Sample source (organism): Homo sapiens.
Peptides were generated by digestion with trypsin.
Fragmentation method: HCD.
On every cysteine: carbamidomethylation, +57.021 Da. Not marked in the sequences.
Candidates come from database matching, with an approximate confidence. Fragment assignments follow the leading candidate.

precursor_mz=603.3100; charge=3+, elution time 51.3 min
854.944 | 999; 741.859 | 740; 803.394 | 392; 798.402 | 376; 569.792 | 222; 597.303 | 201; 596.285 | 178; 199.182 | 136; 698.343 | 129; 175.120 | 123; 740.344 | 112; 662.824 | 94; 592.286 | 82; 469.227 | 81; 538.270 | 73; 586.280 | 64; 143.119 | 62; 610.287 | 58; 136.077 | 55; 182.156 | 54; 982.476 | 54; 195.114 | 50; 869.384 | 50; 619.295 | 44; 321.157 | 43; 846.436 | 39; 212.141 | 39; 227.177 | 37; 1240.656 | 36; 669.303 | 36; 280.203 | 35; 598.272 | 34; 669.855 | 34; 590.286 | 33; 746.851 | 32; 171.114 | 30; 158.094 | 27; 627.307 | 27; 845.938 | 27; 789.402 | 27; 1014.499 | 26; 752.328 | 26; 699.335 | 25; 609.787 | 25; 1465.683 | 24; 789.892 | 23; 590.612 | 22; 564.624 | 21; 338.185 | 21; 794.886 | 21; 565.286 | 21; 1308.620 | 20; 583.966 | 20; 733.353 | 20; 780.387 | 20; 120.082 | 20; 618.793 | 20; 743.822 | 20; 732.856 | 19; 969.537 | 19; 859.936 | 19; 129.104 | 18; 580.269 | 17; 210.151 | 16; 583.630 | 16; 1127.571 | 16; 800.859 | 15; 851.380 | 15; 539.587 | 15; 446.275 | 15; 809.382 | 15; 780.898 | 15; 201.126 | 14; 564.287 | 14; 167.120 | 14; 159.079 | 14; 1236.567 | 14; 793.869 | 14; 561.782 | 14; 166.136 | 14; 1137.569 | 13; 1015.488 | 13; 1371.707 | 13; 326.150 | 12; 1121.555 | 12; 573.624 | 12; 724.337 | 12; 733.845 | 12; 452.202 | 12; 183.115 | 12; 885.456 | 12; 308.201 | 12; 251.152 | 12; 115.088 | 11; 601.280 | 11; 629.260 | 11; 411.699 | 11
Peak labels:
175.120 → y1
338.185 → y2
469.227 → y3
598.272 → y4
669.303 → y5
740.344 → y6
869.384 → y7
982.476 → y8
569.792 → y9^2
627.307 → y10^2
662.824 → y11^2
698.343 → y12^2
741.859 → y13^2
798.402 → y14^2
854.944 → y15^2
158.094 → y1-NH3
321.157 → y2-NH3
452.202 → y3-NH3
326.150 → y5-H2O^2
851.380 → y7-H2O
1121.555 → y9-NH3
1236.567 → y10-NH3
618.793 → y10-NH3^2
1465.683 → y13-NH3
732.856 → y13-H2O^2
733.353 → y13-NH3^2
789.402 → y14-H2O^2
789.892 → y14-NH3^2
845.938 → y15-H2O^2
846.436 → y15-NH3^2
195.114 → b2-H2O
308.201 → b3-H2O
597.303 → parent-H2O^3
159.079 → internal-SA
183.115 → internal-IS-H2O
199.182 → internal-II-CO
201.126 → internal-IS
227.177 → internal-II
136.077 → Y immonium
Matches: {"[Acetyl]-GIISAADRLEAAEMYR": 0.99}
Mods: acetylation on the N-terminus
Formula: C77H126N22O26S
Theoretical neutral mass: 1806.8934 Da
Matched intensity: 67%
From protein: Uridine 5'-monophosphate synthase (UMPS, P11172)
Residues: 452-467
Measured neutral mass: 1806.908 Da